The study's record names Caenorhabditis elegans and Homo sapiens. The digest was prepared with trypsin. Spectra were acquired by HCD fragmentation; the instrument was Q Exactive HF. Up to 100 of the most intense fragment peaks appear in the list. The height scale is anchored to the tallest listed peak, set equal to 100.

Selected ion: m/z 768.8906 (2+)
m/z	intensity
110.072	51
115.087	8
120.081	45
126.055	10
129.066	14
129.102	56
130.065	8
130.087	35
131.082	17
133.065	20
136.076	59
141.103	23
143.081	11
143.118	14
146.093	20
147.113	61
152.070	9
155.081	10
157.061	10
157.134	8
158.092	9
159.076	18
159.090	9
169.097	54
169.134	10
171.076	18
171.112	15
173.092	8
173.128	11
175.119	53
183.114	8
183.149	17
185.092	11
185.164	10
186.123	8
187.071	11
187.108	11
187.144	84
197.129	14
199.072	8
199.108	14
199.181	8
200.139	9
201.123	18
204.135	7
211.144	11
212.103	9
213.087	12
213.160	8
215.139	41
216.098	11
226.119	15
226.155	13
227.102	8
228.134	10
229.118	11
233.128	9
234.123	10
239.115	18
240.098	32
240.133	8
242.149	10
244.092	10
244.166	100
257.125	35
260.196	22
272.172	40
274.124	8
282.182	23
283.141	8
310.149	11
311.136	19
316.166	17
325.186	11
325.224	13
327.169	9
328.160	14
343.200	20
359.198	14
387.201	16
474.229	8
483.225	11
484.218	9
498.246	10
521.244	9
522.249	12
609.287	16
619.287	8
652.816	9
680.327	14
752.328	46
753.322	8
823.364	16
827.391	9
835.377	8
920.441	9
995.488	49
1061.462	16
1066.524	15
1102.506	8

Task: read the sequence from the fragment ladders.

Since the precursor at m/z 768.8906 has charge 2+, its neutral mass is 1535.767 Da.

We read the y series from the C-terminus, starting from water plus a proton (19.018):
y1 147.113: +128.095 = K
y2 244.166: +97.053 = P
y3 359.198: +115.032 = D
y4 522.249: +163.051 = Y
y5 609.287: +87.038 = S
y6 680.327: +71.040 = A
y7 827.391: +147.064 = F
y9 995.488: +168.097 = a mass that would fit A + P
y10 1066.524: +71.036 = A
Delta (MH+ - last y): 470.25 = unidentified residues

b ladder, starting at 1.007 for a proton, read from the N-terminus:
b2 215.139: +214.132 = a mass that would fit L/I + T
b3 343.200: +128.061 = Q

b 343.200 plus y 1066.524 differs from the neutral mass plus two protons by 128.06 = Q

The steps fix <214.132>QQA<168.097>FASYDPK, where a mass stands for residues that they leave open.

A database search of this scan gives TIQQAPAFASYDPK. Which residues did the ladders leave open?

- TI: calculated 214.132, observed 214.132
- PA: calculated 168.090, observed 168.097
Its calculated mass is 1535.762 Da, and the precursor gives 1535.767.

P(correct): 0.99
Assignments: 147.113 y1; 244.166 y2; 359.198 y3; 522.249 y4; 609.287 y5; 680.327 y6; 827.391 y7; 995.488 y9; 498.246 y9^2; 1066.524 y10; 215.139 b2; 343.200 b3; 129.102 y1-H2O; 130.087 y1-NH3; 226.155 y2-H2O; 652.816 y12-H2O^2; 197.129 b2-H2O; 325.186 b3-H2O; 187.144 a2; 240.133 int. APA; 316.166 int. PAF; 328.160 int. QQA; 387.201 int. APAF; 120.081 imm F; 136.076 imm Y